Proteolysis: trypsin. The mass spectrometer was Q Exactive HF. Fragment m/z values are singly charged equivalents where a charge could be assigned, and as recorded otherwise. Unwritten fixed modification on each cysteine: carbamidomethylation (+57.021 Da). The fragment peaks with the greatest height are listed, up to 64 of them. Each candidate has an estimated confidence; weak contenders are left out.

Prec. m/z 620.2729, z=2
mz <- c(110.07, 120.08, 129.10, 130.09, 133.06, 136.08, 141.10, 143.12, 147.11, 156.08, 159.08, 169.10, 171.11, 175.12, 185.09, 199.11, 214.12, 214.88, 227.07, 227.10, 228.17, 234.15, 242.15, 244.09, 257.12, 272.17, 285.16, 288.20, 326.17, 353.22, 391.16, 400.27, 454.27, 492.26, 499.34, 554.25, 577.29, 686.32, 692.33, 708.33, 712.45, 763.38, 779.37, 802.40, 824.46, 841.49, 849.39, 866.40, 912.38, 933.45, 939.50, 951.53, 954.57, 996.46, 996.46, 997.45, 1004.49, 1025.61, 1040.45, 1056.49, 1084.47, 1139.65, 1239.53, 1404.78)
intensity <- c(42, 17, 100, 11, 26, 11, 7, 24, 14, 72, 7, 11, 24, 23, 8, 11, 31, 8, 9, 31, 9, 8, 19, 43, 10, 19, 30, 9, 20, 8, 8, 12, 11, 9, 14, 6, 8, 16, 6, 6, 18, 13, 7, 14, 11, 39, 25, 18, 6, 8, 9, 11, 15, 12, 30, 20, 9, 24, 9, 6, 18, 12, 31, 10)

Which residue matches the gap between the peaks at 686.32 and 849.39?
Here the gap is 163.07, a match for tyrosine (Y) with its residue mass of 163.06.

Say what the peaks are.
y1 (156.08), b2 (244.09), imm(H) (110.07), y7 (849.39), b9 (1084.47), imm(F) (120.08), y6 (686.32), y8 (996.46), imm(Y) (136.08), y2 (257.12), b2-NH3 (227.07), b3 (391.16), b7 (912.38), y9-NH3++ (554.25)

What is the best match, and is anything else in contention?
1. DQFYSRDATH (0.99)

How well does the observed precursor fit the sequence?
Expected m/z 620.2731; deviation -0.3 ppm.

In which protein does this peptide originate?
Vacuolar proton pump subunit B (LOC100835507, I1GXV6), residues 479 to 488 (other genes whose proteins hold it: 1).